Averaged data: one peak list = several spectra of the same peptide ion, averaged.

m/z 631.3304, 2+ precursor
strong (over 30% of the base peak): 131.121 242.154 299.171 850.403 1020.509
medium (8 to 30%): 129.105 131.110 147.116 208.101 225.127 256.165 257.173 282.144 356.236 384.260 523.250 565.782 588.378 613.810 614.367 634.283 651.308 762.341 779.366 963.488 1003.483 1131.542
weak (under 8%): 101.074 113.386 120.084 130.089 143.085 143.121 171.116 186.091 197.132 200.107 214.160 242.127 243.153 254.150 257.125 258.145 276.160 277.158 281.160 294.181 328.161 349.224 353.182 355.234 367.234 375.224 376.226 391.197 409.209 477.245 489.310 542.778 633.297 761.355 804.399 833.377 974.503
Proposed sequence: LQGIAQQNS[+27.9949]FK
Estimated confidence: high, 99%
Next best: none close
Monoisotopic mass: 1260.6463 Da
Order not fixed by the main ion series: L1-Q2, F10-K11
Matched peaks:
m/z 101.07: Imm-Q
m/z 129.11: y1-H2O
m/z 143.12: int GI-CO
m/z 171.12: int GI
m/z 186.09: int QG
m/z 200.11: int AQ
m/z 242.15: int GIA
m/z 243.15: int GIA M+1
m/z 257.13: int QQ
m/z 277.16: y2-NH3
m/z 281.16: b3-H2O
m/z 282.14: b3-NH3
m/z 294.18: y2
m/z 299.17: b3
m/z 328.16: int AQQ
m/z 391.20: y3-H2O
m/z 409.21: y3
m/z 523.25: y4
m/z 565.78: y10-H2O^2
m/z 633.30: y5-H2O
m/z 634.28: y5-NH3
m/z 651.31: y5
m/z 761.36: y6-H2O
m/z 762.34: y6-NH3
m/z 779.37: y6
m/z 833.38: y7-NH3
m/z 850.40: y7
m/z 963.49: y8
m/z 1003.48: y9-NH3
m/z 1020.51: y9
m/z 1131.54: y10-NH3

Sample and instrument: The sample derives from Escherichia coli. Fragmentation used: HCD.